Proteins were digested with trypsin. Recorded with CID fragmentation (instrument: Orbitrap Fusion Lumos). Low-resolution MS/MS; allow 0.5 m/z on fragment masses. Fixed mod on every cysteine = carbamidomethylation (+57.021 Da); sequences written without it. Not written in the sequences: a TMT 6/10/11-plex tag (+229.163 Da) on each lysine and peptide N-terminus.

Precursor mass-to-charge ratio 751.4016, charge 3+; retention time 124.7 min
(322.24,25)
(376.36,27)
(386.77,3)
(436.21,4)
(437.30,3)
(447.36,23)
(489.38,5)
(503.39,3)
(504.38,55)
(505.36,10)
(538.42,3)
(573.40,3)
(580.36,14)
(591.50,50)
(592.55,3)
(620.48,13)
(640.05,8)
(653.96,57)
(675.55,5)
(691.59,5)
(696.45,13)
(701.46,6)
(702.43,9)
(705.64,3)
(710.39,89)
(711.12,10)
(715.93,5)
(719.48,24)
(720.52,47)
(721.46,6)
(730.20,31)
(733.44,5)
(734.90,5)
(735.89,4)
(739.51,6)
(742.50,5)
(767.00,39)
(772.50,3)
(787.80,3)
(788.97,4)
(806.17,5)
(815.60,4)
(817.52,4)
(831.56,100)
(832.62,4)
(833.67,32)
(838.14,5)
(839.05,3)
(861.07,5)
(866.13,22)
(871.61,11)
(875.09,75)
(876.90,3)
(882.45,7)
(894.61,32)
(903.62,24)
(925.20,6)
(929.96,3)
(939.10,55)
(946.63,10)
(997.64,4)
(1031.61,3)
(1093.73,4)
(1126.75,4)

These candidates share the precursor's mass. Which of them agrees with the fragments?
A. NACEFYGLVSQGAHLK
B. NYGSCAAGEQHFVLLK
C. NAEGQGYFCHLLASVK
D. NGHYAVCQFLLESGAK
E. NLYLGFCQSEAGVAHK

Which one? D, NGHYAVCQFLLESGAK. b and y ions matched in the spectrum: 7 for A, 7 for B, 3 for C, 24 for D and 4 for E.

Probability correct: 0.99
Labelled peaks:
  376.36 y1
  447.36 y2
  504.38 y3
  591.50 y4
  720.52 y5
  833.67 y6
  946.63 y7
  1093.73 y8
  691.59 y10²⁺
  538.42 b3
  701.46 b4
  772.50 b5
  386.77 b5²⁺
  871.61 b6
  1031.61 b7
  580.36 b8²⁺
  653.96 b9²⁺
  710.39 b10²⁺
  767.00 b11²⁺
  831.56 b12²⁺
  875.09 b13²⁺
  903.62 b14²⁺
  939.10 b15²⁺
  573.40 y4-H2O
  815.60 y6-H2O
  866.13 b13-H2O²⁺
  894.61 b14-H2O²⁺
  505.36 y3 isotope
  592.55 y4 isotope
  721.46 y5 isotope